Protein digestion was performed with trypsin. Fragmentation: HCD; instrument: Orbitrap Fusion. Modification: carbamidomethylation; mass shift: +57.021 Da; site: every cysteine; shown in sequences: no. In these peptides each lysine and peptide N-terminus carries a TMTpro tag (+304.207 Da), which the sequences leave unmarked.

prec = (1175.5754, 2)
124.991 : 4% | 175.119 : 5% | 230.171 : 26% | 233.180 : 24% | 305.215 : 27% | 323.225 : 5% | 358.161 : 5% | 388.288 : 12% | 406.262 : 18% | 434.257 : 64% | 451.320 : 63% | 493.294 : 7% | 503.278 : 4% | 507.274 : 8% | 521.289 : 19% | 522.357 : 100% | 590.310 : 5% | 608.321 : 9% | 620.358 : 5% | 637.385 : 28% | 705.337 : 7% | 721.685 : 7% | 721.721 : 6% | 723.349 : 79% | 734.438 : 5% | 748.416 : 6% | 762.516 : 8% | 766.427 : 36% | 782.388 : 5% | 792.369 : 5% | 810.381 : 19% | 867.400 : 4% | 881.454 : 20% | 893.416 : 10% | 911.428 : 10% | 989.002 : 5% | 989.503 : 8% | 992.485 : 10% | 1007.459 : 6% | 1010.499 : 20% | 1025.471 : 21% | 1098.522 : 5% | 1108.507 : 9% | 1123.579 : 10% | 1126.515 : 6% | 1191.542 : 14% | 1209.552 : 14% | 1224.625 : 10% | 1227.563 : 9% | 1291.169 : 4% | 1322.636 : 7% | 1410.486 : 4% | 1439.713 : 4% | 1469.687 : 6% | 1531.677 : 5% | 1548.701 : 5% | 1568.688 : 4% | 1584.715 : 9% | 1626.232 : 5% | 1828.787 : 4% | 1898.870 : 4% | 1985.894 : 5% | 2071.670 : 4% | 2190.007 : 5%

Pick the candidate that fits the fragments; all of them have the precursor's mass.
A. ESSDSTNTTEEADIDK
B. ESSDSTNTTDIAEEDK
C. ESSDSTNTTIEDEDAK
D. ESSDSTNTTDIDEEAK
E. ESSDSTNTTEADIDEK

C = ESSDSTNTTIEDEDAK.

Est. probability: 0.99
Ions assigned: {"cleaved tag": 305.215, "internal IED": 358.161, "a1": 406.262, "b1": 434.257, "y1": 451.320, "a2": 493.294, "b2-18": 503.278, "b2": 521.289, "y2": 522.357, "b3-18": 590.310, "b3": 608.321, "y3-17": 620.358, "y3": 637.385, "b4-18": 705.337, "b4": 723.349, "y4-18": 748.416, "y4": 766.427, "a5": 782.388, "b5-18": 792.369, "b5": 810.381, "y5": 881.454, "b6-18": 893.416, "b6": 911.428, "y6-18": 992.485, "b7-18": 1007.459, "y6": 1010.499, "b7": 1025.471, "a8": 1098.522, "b8-18": 1108.507, "y7": 1123.579, "b8": 1126.515, "b9-18": 1209.552, "y8": 1224.625, "b9": 1227.563, "b10-18": 1322.636, "y10": 1439.713, "b11": 1469.687, "b12": 1584.715, "b14": 1828.787, "y15-18": 1898.870}